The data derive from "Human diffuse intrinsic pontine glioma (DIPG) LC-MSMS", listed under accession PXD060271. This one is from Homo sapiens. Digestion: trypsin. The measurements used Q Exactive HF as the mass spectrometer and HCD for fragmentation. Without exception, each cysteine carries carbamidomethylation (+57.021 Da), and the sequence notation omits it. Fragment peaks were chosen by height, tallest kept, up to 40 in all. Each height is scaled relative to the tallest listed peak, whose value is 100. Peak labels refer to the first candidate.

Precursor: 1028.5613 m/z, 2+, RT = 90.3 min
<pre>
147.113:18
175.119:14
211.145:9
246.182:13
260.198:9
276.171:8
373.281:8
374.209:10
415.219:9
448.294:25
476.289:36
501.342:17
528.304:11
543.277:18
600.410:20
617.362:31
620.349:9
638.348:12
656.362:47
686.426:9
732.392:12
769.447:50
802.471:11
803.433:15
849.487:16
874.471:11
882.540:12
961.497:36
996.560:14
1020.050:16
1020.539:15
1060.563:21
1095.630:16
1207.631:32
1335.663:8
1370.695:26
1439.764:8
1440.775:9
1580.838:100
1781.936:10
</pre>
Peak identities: {"147.113": "y1", "246.182": "y2", "617.362": "y6", "732.392": "y7", "803.433": "y8", "874.471": "y9", "961.497": "y10", "1060.563": "y11", "1207.631": "y12", "1370.695": "y13", "1580.838": "y15", "276.171": "b2", "476.289": "b4", "686.426": "b6", "849.487": "b7", "996.560": "b8", "1095.630": "b9", "1439.764": "b13", "448.294": "a4", "1020.050": "precursor-NH3²⁺", "211.145": "internal LP", "374.209": "internal PLY", "620.349": "internal PLYFV", "1440.775": "b13+i"}
Peptide call: KFSLPLYFVSAADGTNVVK (very high, 99%)
Molecular formula: C97H150N22O27
Precursor mass error: +1.9 ppm
Bonds covered: 12 of 18
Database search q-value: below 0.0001
Precursor neutral mass: 2055.108 Da
Order taken from the database: K1-F2, S3-L4, P5-L6, G14-V17